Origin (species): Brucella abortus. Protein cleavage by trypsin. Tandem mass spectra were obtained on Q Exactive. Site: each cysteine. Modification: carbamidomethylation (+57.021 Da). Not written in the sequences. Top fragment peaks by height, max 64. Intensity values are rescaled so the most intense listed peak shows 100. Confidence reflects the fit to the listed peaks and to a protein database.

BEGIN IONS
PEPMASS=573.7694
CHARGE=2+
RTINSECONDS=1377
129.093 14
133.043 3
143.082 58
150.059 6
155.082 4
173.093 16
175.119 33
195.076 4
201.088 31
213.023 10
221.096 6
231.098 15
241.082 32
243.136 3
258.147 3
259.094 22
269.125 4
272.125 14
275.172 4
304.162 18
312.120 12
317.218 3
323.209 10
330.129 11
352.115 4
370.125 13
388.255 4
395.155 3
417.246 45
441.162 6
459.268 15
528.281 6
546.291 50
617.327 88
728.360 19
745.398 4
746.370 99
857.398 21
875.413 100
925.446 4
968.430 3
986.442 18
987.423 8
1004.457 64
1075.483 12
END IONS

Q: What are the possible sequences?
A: AAEEEAELER
Conf.: 99%
Other candidates: -

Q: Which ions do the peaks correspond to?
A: 143.082 = b2 | 173.093 = internal AE-CO | 175.119 = y1 | 201.088 = internal AE | 231.098 = internal EE-CO | 241.082 = internal EE-H2O | 243.136 = internal EL | 259.094 = internal EE | 272.125 = b3 | 304.162 = y2 | 312.120 = internal AEE-H2O | 330.129 = internal AEE | 417.246 = y3 | 528.281 = y4-H2O | 546.291 = y4 | 617.327 = y5 | 728.360 = y6-H2O | 746.370 = y6 | 857.398 = y7-H2O | 875.413 = y7 | 986.442 = y8-H2O | 987.423 = y8-NH3 | 1004.457 = y8 | 1075.483 = y9